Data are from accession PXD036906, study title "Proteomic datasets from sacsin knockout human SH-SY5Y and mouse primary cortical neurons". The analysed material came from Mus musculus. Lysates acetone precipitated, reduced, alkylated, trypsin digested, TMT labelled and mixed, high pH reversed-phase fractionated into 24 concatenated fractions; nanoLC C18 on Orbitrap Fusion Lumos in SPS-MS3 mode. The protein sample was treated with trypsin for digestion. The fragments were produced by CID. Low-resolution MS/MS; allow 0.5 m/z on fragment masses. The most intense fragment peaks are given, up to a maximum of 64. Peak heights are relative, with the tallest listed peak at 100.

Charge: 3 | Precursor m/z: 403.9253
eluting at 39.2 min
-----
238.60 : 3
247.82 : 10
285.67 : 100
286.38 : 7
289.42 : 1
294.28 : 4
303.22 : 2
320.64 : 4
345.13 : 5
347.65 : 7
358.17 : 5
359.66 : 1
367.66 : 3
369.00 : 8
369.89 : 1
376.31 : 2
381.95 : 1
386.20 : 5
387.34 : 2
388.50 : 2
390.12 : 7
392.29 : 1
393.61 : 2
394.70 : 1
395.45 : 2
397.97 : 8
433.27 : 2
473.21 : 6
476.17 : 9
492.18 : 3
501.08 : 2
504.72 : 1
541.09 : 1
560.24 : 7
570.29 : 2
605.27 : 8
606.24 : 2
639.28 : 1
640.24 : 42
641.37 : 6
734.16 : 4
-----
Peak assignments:
* 285.67 = y3²⁺
* 320.64 = b4²⁺
* 358.17 = y1-H2O
* 369.00 = b5²⁺
* 376.31 = y1
* 397.97 = precursor-H2O³⁺
* 473.21 = y2
* 570.29 = y3
* 640.24 = b4
Likeliest peptide: [TMT6plex]-LEPAPPK[TMT6plex] (0.95)
PTMs: a TMT 6/10/11-plex tag on the N-terminus and a TMT 6/10/11-plex tag on K7; Mass error: +0.5 ppm; Explained intensity: 61%; Species: Mus musculus